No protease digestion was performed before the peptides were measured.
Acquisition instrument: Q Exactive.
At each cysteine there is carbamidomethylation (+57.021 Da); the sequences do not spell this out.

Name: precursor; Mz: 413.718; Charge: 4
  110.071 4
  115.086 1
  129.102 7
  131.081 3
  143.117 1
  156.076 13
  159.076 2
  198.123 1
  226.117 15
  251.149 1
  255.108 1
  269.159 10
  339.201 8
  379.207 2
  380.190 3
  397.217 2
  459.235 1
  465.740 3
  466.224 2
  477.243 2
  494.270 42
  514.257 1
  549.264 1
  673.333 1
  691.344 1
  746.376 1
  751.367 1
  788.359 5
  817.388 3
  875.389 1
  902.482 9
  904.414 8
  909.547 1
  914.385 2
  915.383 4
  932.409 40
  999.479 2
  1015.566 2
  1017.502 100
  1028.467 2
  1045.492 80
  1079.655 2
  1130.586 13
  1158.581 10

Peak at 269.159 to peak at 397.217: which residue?
For a gap of 128.058, the match is glutamine (Q), with residue mass 128.059.

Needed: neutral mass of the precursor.
Result 1650.843 Da; calc: (m/z − 1.00728) × 4.

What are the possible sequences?
#1 DRSASRDSGLLPQIH, probability 99%

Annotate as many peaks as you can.
1017.502: a10, 1045.492: b10, 494.270: y4, 932.409: b9, 226.117: internal PQ, 1130.586: a11, 156.076: y1, 269.159: y2, 1158.581: b11, 339.201: internal LPQ, 904.414: a9, 788.359: b7, 110.071: immonium H, 915.383: b9-NH3, 380.190: y3-NH3, 131.081: internal SA-CO, 397.217: y3, 379.207: y10(3+), 1028.467: b10-NH3, 477.243: y4-NH3, 159.076: internal SA, 875.389: b8, 673.333: b6, 251.149: y2-H2O, 198.123: internal PQ-CO, 255.108: b2-NH3

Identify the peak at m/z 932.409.
At m/z 932.409: b9, corresponding to the first 9 residues (DRSASRDSG), charge 1+.

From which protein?
CUB and zona pellucida-like domain-containing protein 1 (Cuzd1, P70412), residues 543 to 557.

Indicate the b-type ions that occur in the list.
b6, b7, b8, b9, b10 and b11.